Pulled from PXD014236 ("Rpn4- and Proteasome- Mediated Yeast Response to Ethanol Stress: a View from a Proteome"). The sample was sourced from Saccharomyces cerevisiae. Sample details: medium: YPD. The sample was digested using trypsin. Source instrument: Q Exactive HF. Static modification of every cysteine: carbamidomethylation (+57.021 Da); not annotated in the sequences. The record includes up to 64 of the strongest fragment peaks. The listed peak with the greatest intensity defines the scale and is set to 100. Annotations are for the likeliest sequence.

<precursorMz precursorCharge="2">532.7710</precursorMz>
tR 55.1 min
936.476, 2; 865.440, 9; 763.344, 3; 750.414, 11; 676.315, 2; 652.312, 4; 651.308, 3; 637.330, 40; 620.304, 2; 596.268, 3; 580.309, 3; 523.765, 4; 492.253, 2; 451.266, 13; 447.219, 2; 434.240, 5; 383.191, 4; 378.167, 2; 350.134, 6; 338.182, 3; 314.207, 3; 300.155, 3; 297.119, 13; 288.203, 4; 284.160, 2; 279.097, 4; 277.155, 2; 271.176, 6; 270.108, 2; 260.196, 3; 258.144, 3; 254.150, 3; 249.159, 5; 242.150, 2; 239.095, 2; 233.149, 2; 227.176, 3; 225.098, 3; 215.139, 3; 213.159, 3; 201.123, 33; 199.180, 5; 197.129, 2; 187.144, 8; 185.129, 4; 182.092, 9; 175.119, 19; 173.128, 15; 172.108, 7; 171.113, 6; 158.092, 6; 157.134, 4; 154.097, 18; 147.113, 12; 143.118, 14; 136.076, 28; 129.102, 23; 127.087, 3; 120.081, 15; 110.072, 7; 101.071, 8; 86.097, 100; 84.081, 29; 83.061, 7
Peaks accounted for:
- 175.119: y1 +R
- 288.203: y2 +L
- 451.266: y3 +Y
- 580.309: y4 +E
- 637.330: y5 +G
- 750.414: y6 +I
- 865.440: y7 +D
- 936.476: y8 +A
- 158.092: y1-NH3
- 271.176: y2-NH3
- 434.240: y3-NH3
- 620.304: y5-NH3
- 182.092: b2-H2O
- 297.119: b3-H2O
- 596.268: b6-H2O
- 101.071: a1
- 172.108: a2
- 523.765: precursor-H2O 2+
- 143.118: IG-CO internal
- 171.113: IG internal
- 249.159: YL-CO internal
- 277.155: YL internal
- 300.155: ADI internal
- 350.134: GEY internal
- 86.097: immonium L/I
- 136.076: immonium Y
Best hit: QADIGEYLR
ID confidence: confident
Mods: none
Formula: C46H73N13O16
Theoretical neutral mass: 1063.5298 Da
Explained intensity: 57%
Backbone bonds with an ion: 8 of 8
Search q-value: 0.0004
Source protein: 60S ribosome subunit biogenesis protein NIP7 (NIP7, Q08962)
Residues: 166-174
Neutral mass: 1063.527 Da
Order not shown by the fragments: none